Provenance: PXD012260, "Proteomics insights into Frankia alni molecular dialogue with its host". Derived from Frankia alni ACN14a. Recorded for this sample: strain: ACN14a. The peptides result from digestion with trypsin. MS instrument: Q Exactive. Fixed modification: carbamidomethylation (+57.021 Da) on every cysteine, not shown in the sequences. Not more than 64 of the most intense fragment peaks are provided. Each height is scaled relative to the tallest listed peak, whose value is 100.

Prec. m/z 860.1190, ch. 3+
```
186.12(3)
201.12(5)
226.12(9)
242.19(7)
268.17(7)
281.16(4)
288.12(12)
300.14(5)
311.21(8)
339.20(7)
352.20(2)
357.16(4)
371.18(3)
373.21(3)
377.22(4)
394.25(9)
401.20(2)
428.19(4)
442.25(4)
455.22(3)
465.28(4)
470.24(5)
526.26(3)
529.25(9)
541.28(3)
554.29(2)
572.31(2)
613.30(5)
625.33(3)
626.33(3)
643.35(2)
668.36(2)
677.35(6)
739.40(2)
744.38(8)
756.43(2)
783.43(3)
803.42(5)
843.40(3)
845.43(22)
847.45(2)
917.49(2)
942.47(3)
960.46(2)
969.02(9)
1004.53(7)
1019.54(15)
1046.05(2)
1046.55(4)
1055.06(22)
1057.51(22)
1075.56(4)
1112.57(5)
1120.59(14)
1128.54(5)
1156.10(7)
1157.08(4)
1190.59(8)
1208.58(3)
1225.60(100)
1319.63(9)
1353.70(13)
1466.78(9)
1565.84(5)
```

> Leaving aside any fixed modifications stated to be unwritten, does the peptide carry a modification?
The answer is no.

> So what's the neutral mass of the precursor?
Applying (m/z − 1.00728) × 3 yields 2577.335 Da.

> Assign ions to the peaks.
744.38 y6
845.43 y7 +T
1057.51 y9 +PD
529.25 y9²⁺
1128.54 y10 +A
1225.60 y11 +P
613.30 y11²⁺
1353.70 y12 +K
677.35 y12²⁺
1466.78 y13 +L
1565.84 y14 +V
783.43 y14²⁺
969.02 y18²⁺
1019.54 y19²⁺ +T
1055.06 y20²⁺ +A
1120.59 y21²⁺ +M
1156.10 y22²⁺ +A
803.42 y23³⁺ +P
268.17 b3 +LGP
339.20 b4 +A
470.24 b5 +M
541.28 b6 +A
1112.57 b12
1046.05 y20-H2O²⁺
1046.55 y20-NH3²⁺
311.21 a4
442.25 a5
201.12 int TV
226.12 int GPA
242.19 int LK
300.14 int PAM
357.16 int GPAM
371.18 int PAMA
394.25 int KPAP

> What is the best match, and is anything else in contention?
LGPAMATGNTVVLKPAPDTPWNATR
Confidence in the match: very high
Likely also present: TADIEDASEQSLEALK (2+, m/z 860.41): b3 288.12, b4 401.20, y8 917.49, y9 1004.53, y10 1075.56, y11 1190.59, y12 1319.63